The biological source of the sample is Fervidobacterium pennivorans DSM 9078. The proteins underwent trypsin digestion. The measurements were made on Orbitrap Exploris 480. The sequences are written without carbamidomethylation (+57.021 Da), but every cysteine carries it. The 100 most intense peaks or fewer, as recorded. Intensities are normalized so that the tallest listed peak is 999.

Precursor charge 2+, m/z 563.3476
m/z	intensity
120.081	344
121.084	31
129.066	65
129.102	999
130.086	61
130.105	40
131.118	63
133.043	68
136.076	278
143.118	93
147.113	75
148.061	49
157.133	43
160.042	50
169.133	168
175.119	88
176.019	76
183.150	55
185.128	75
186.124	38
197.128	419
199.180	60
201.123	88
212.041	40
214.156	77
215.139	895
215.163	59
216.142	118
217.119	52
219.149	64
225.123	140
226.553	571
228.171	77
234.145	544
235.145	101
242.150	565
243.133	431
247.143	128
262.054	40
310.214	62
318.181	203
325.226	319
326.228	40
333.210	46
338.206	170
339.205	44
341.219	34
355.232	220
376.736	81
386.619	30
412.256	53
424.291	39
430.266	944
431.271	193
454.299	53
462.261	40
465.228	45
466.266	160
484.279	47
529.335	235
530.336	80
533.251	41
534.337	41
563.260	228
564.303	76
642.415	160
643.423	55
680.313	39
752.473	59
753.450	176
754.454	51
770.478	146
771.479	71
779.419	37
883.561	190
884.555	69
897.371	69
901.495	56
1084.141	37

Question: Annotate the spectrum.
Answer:
y2	234.145
y3	333.210
y4	430.266
y5	529.335
y6	642.415
y7	770.478
y8	883.561
b2	243.133
b4	484.279
y2-NH3	217.119
y4-H2O	412.256
y7-H2O	752.473
y7-NH3	753.450
y7-H2O^2	376.736
b2-H2O	225.123
b3-H2O	338.206
b4-H2O	466.266
a2	215.139
int. VP-CO	169.133
int. VP	197.128
int. IQ-CO	214.156
int. VK	228.171
int. IQ	242.150
int. IVP	310.214
int. PVK	325.226
int. QIV	341.219
int. IIQ	355.232
int. VPVK	424.291
int. IQIV	454.299
a2 M+1	216.142
int. PVK M+1	326.228
y4 M+1	431.271
y5 M+1	530.336
y6 M+1	643.423
y7-NH3 M+1	754.454
y7 M+1	771.479

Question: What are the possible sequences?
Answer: EIIQIVPVKS (near certain, 99%)

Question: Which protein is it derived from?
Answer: C-terminal processing peptidase (Ferpe_1946, H9UEQ2), residues 182 to 191.

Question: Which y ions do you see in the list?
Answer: y2, y3, y4, y5, y6, y7 and y8.

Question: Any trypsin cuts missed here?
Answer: Total missed: 1 (after K9).